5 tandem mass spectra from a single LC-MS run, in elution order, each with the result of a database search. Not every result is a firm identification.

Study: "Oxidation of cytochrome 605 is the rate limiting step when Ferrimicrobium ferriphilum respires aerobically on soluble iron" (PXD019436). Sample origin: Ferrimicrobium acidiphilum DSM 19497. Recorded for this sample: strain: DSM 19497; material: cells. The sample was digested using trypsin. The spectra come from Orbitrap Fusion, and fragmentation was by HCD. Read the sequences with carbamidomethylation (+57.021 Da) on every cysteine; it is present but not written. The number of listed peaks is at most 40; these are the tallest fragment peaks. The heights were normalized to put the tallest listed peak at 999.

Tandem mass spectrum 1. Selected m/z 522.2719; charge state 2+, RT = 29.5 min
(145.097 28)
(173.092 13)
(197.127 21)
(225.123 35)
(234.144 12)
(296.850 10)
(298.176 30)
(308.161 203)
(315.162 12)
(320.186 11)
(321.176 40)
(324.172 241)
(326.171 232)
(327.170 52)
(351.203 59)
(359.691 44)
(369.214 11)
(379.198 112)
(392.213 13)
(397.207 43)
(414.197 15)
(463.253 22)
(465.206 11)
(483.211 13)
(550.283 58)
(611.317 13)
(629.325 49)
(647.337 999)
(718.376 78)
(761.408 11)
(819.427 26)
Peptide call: unknown
Measured neutral mass: 1042.529 Da

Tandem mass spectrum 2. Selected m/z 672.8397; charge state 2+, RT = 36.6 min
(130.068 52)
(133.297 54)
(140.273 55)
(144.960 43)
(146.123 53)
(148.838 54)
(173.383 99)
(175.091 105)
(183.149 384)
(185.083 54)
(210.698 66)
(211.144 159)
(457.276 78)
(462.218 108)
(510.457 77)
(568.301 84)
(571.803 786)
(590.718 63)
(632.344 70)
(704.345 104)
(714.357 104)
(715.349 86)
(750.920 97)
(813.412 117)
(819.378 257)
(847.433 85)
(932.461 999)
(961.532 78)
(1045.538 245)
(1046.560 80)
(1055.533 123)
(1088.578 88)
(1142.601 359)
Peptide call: unidentified
Measured neutral mass: 1343.665 Da

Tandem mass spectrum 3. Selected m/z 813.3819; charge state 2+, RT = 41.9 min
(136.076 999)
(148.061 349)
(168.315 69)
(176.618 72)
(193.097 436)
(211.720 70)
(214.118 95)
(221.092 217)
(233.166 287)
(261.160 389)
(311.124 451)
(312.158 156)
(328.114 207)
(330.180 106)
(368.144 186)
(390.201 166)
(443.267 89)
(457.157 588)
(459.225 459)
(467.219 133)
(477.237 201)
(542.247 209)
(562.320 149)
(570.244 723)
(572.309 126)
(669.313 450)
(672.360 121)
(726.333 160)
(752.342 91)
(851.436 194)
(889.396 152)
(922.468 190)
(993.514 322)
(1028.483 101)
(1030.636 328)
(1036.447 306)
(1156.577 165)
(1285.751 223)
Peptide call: not identified
Measured neutral mass: 1624.749 Da

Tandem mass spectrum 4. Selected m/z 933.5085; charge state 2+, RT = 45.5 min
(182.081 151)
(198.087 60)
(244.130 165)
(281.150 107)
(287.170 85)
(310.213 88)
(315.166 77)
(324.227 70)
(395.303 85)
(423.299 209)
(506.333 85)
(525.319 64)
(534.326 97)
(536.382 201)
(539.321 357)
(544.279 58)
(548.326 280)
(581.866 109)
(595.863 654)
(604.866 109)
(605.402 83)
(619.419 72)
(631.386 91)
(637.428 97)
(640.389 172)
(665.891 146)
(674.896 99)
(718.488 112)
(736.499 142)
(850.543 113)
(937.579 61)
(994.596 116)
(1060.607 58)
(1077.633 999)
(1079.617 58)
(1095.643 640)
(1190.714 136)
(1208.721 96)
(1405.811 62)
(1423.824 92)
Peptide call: not identified
Measured neutral mass: 1865.002 Da

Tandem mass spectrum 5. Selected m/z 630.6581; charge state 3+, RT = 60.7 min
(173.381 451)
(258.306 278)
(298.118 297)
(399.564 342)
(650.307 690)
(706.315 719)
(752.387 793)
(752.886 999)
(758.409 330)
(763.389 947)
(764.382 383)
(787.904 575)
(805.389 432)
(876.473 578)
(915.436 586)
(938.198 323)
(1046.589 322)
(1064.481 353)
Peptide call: SMLM[Oxidation]PPIEVLLEETGSK (50%); else SM[Oxidation]LMPPIEVLLEETGSK (35%)
Same sequence; the site is what is uncertain.
From protein: DNA-directed RNA polymerase subunit omega (rpoZ, A0A0D8FST9)
Measured neutral mass: 1888.952 Da
Assigned peaks, assuming the first: 650.307 y6 | 763.389 y7 | 876.473 y8 | 915.436 b8